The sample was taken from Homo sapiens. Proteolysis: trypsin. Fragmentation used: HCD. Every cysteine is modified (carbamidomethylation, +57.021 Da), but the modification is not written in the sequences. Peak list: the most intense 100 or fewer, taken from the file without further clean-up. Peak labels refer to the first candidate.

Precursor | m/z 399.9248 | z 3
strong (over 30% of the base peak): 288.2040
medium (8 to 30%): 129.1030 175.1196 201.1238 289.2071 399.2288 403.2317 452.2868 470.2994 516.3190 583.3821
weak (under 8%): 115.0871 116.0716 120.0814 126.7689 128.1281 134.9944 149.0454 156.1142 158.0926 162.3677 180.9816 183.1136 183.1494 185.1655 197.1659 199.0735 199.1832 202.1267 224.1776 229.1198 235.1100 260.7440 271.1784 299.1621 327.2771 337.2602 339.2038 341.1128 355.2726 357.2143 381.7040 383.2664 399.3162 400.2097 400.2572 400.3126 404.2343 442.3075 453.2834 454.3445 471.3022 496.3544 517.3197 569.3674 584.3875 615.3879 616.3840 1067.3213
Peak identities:
175.1196	y1 +R
288.2040	y2 +L
403.2317	y3 +D
516.3190	y4 +L
615.3879	y5 +V
229.1198	b2 +DI
357.2143	b3 +K
470.2994	b4 +I
583.3821	b5 +I
158.0926	y1-NH3
271.1784	y2-NH3
339.2038	b3-H2O
452.2868	b4-H2O
201.1238	a2
442.3075	a4
355.2726	int. IKI
202.1267	a2 M+1
289.2071	y2 M+1
404.2343	y3 M+1
471.3022	b4 M+1
517.3197	y4 M+1
584.3875	b5 M+1
Rank 1: DIKIIVLDLR
How sure: 0.99
Not ruled out: n/a
Modified residues: none
Elemental formula: C55H100N14O15
Cleavages seen: 8 of 9
Protein: AMSH-like protease (STAMBPL1, Q96FJ0)
Residues: 427-436
Species: Homo sapiens
Precursor neutral mass: 1196.753 Da
Order not shown by the fragments: D1-I2